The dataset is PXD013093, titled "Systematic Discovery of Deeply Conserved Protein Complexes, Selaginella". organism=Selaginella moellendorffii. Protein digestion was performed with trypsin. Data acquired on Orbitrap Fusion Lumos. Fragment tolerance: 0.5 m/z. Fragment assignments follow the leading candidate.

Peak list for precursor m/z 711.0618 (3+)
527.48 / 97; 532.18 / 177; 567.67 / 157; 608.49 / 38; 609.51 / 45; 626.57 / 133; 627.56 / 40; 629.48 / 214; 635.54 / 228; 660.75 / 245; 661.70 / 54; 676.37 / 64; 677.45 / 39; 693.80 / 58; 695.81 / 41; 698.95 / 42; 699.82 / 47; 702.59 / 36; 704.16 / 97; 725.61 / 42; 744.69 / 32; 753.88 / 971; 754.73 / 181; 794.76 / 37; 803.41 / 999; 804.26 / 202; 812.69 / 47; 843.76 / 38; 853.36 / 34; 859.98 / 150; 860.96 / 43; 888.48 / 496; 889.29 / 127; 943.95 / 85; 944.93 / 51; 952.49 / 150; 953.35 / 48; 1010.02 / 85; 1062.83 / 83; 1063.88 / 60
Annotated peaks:
* 1062.83 = y9
* 532.18 = y9++
* 567.67 = y10++
* 660.75 = y11++
* 704.16 = y12++
* 753.88 = y13++
* 803.41 = y14++
* 859.98 = y15++
* 888.48 = y16++
* 952.49 = y17++
* 1010.02 = y18++
* 527.48 = b5
* 626.57 = b6
* 725.61 = b7
* 812.69 = b8
* 608.49 = b6-H2O
* 609.51 = b6-NH3
* 627.56 = b6 13C
* 1063.88 = y9 13C
Peptide call: LDQGLVVSWAPQLEILGHR [high]
Mods: none
Monoisotopic mass: 2130.1586 Da
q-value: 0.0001